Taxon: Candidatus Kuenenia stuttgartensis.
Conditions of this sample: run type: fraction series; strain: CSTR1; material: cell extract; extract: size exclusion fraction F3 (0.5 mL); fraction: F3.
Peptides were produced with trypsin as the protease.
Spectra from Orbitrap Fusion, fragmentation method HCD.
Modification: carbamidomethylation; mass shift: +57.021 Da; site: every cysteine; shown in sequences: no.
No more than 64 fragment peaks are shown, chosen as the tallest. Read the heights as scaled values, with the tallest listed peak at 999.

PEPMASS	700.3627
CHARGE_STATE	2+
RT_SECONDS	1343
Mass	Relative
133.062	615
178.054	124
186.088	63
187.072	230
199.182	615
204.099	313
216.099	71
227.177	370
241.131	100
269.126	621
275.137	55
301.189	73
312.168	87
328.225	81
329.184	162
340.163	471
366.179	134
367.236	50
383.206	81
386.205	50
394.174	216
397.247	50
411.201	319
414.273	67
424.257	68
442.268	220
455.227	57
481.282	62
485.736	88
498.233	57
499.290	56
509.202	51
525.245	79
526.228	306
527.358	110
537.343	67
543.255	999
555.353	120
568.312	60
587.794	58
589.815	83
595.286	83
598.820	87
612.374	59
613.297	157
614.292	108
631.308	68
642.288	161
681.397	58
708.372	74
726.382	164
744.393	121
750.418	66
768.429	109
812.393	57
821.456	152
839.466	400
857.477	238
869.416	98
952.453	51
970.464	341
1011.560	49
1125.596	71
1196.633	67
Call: LITGGLGSSAPGNAAN (0.99)
Mods: none; Molecular formula: C58H98N18O22; Theoretical neutral mass: 1398.7103 Da; Precursor mass error: +0.4 ppm; Matched intensity: 69%; Cleavages seen: 11 of 15; Source protein: S-layer protein (KsCSTR_09970, A0A6G7GLF5); Residues: 139-154; Taxon: Kuenenia stuttgartiensis; Observed mass: 1398.711 Da; Peptide ends: one end was not made by the enzyme; Order not shown by the fragments: P11-G12
Fragment matches:
* 133.062 = y1
* 186.088 = y2-H2O
* 187.072 = y2-NH3
* 199.182 = a2
* 204.099 = y2
* 216.099 = TGG internal
* 227.177 = b2
* 269.126 = PGN internal
* 275.137 = y3
* 328.225 = b3
* 329.184 = ITGG internal
* 340.163 = APGN internal
* 367.236 = b4-H2O
* 411.201 = PGNAA internal
* 414.273 = a5
* 424.257 = b5-H2O
* 442.268 = b5
* 526.228 = y6-NH3
* 527.358 = a6
* 537.343 = b6-H2O
* 543.255 = y6
* 555.353 = b6
* 612.374 = b7
* 614.292 = y7
* 681.397 = b8-H2O
* 768.429 = b9-H2O
* 839.466 = b10-H2O
* 857.477 = b10
* 1011.560 = b12
* 1125.596 = b13
* 1196.633 = b14